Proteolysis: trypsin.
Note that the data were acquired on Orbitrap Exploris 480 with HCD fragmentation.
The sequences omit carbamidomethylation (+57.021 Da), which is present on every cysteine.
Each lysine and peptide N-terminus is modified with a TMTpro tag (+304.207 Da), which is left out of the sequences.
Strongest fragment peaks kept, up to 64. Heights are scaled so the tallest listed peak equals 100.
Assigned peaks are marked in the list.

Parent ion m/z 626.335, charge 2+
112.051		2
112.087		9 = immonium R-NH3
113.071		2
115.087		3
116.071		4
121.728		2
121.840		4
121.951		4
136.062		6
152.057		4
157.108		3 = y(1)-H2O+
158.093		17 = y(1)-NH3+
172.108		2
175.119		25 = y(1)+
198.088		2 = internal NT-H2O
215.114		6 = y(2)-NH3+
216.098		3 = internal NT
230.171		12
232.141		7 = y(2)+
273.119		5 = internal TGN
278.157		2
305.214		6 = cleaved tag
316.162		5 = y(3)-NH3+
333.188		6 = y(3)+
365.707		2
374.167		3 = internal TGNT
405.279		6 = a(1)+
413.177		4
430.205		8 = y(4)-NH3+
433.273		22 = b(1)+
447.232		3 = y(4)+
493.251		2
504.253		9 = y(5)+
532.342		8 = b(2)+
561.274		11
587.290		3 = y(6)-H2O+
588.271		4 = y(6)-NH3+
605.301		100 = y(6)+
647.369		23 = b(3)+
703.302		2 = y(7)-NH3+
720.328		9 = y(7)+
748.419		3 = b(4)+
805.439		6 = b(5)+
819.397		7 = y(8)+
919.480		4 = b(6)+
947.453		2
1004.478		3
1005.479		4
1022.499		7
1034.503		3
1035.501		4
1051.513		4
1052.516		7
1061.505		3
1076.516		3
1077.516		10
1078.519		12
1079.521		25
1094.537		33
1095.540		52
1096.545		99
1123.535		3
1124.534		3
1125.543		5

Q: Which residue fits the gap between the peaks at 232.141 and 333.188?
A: Peak-to-peak difference 101.047; matches threonine (T), residue mass 101.048.

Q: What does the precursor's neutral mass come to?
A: It comes to 1250.655 Da, via (m/z − 1.00728) × 2.

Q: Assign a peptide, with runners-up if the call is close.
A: QVDTGNTGR
Certainty: 0.99

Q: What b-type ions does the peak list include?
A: b1, b2, b3, b4, b5 and b6.

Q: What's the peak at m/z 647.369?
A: The peak at m/z 647.369 is b(3)+: the first 3 residues (QVD), charge 1+.